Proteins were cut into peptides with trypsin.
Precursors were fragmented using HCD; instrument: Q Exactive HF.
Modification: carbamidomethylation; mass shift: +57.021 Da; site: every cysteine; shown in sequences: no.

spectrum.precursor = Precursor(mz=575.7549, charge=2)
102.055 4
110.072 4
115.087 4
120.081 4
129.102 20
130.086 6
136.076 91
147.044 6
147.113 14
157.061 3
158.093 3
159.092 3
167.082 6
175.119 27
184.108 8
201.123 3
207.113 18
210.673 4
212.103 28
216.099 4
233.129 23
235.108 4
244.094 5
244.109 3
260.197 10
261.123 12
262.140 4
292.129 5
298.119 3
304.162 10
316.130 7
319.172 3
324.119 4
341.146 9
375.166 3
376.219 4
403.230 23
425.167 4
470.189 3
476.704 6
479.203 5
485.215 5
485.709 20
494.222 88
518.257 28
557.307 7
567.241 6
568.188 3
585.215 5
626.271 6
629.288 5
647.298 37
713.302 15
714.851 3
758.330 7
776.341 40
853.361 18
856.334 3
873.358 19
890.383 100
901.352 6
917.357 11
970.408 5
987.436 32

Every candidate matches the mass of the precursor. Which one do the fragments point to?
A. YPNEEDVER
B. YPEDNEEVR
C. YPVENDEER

YPNEEDVER, option A. Totals of matched b and y ions: 11 for A, 6 for B and 6 for C.

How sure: near certain
Peak labels:
- y1 +R, 175.119
- y2 +E, 304.162
- y3 +V, 403.230
- y4 +D, 518.257
- y5 +E, 647.298
- y6 +E, 776.341
- y7 +N, 890.383
- y8 +P, 987.436
- y8^2+, 494.222
- b2 +YP, 261.123
- b3 +N, 375.166
- y1-NH3, 158.093
- y5-H2O, 629.288
- y6-H2O, 758.330
- y7-NH3, 873.358
- y8-NH3, 970.408
- y8-H2O^2+, 485.215
- y8-NH3^2+, 485.709
- a2, 233.129
- prec-NH3^2+, 567.241
- internal PN-CO, 184.108
- internal PN, 212.103
- internal NE-CO, 216.099
- internal NE, 244.094
- internal PNE, 341.146
- internal PNEE, 470.189
- internal PNEED, 585.215
- imm(E), 102.055
- imm(Y), 136.076